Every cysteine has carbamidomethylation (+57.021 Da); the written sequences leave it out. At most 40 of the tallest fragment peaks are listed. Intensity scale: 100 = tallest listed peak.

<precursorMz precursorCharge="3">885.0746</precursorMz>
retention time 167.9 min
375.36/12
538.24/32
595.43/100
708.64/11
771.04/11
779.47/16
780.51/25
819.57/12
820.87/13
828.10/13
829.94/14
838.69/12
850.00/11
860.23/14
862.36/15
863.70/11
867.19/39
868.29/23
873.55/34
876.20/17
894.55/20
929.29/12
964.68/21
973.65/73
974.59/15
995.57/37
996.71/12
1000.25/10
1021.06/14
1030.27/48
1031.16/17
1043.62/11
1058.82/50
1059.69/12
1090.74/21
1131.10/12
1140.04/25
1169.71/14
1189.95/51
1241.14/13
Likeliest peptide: ASTVDAM[Oxidation]GFFNDATDVTDALGYVTR
Confidence: good, 90%
Modified residues: oxidation on M7 | Matched intensity: 66% | Bond coverage: 11 of 24 | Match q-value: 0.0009 | Residues whose order the peaks leave open: A1-D5, A6-F10, N11-D15, T24-R25
Fragment assignments:
375.36	y3 +VTR
538.24	y4 +Y
595.43	y5 +G
779.47	y7 +AL
894.55	y8 +D
995.57	y9 +T
1090.74	y20^2+
1043.62	b10
780.51	b15^2+
829.94	b16^2+ +V
973.65	b19^2+ +TDA
1030.27	b20^2+ +L
1058.82	b21^2+ +G
1140.04	b22^2+ +Y
1189.95	b23^2+ +V
820.87	b16-H2O^2+
964.68	b19-H2O^2+
1021.06	b20-H2O^2+
1131.10	b22-H2O^2+
996.71	y9 isotope

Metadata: Source organism: Sus scrofa domesticus. Sample conditions: material: decellularized breast fatty tissue extracellular matrix. Proteins were digested with trypsin. Instrument for these spectra: LTQ Orbitrap Elite. Fragment masses are of low resolution, good to about 0.5 m/z.